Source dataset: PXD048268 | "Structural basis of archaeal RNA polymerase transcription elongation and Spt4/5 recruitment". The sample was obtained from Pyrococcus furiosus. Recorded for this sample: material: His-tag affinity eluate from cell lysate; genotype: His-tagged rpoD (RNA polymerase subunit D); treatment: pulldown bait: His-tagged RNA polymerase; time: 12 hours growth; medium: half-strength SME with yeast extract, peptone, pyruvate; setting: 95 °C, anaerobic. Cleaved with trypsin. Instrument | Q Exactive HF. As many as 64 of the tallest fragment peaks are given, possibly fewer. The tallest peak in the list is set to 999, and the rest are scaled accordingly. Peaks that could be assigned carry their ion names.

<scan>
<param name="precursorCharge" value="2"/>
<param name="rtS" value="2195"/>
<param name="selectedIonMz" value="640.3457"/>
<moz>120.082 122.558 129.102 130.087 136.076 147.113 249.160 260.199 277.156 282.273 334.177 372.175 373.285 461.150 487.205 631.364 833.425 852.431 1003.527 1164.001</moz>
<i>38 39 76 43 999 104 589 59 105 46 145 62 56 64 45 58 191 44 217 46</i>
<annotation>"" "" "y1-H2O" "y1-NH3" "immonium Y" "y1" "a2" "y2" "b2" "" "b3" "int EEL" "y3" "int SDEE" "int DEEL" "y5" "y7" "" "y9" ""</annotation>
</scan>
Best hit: LYGLSDEELIK [firm]
Mass error: +4.8 ppm | Share of listed intensity explained: 93% | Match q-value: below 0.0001